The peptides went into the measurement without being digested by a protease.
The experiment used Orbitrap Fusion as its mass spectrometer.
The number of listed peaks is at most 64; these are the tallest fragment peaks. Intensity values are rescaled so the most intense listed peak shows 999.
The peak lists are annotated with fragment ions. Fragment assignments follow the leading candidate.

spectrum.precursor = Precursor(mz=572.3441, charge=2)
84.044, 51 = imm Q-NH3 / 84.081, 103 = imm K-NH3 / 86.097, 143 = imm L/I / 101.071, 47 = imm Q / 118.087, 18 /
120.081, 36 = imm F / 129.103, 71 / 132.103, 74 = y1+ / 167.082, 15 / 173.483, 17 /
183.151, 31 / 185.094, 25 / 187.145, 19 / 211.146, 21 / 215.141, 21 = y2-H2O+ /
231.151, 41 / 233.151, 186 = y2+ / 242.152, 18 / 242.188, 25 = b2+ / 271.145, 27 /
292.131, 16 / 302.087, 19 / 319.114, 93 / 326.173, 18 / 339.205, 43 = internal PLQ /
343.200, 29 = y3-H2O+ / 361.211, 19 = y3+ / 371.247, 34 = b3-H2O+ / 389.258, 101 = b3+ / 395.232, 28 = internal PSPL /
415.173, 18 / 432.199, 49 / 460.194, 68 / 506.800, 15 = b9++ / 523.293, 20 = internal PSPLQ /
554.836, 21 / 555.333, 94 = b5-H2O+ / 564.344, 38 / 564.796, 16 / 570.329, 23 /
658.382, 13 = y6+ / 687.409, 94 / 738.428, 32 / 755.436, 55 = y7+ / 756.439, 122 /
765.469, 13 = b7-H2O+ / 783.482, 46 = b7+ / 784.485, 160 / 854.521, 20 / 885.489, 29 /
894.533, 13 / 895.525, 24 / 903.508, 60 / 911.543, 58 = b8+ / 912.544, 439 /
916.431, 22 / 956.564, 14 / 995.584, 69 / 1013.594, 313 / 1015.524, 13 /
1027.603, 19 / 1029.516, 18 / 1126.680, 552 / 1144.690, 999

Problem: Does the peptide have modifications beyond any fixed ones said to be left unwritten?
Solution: No, there is none to report.

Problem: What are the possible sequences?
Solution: {"KLFPSPLQTL": "99%"}